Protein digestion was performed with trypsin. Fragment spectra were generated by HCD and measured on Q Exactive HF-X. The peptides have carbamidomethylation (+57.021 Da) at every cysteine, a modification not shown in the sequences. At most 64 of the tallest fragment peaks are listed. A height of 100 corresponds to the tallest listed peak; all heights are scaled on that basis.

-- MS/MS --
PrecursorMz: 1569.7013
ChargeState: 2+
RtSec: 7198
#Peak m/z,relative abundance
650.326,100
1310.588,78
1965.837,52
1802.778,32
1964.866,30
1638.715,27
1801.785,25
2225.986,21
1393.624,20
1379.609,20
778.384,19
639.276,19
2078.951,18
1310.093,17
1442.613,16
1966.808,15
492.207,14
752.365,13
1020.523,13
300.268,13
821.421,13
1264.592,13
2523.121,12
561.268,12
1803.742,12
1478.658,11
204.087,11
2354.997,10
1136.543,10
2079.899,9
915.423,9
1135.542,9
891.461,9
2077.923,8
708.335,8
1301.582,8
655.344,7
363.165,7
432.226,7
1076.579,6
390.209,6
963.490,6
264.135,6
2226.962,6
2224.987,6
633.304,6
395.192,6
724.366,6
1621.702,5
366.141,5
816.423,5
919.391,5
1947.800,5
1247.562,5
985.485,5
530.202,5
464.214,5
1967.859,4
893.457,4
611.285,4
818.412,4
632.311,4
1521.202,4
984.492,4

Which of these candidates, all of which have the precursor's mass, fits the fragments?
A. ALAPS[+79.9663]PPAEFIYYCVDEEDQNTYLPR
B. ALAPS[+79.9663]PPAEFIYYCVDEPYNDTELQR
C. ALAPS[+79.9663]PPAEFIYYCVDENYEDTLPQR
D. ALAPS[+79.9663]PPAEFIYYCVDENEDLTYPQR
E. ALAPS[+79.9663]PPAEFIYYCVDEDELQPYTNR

Option E. The matched b and y ions number 11 for A, 10 for B, 10 for C, 10 for D and 15 for E.

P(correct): 99%
Assigned peaks: 390.209 (y3), 395.192 (int PPAE), 530.202 (int PS[+79.9663]PPA), 632.311 (y5-H2O), 633.304 (y5-NH3), 650.326 (y5), 655.344 (int PPAEFI), 778.384 (y6), 816.423 (b9-H3PO4), 891.461 (y7), 963.490 (b10-H3PO4), 1020.523 (y8), 1076.579 (b11-H3PO4), 1135.542 (y9), 1136.543 (y9 iso1), 1247.562 (y10-NH3), 1264.592 (y10), 1301.582 (y21-NH3++), 1310.093 (y21++), 1379.609 (y11), 1478.658 (y12), 1621.702 (y13-NH3), 1638.715 (y13), 1801.785 (y14), 1802.778 (y14 iso1), 1947.800 (y15-NH3), 1964.866 (y15), 2077.923 (y16), 2224.987 (y17)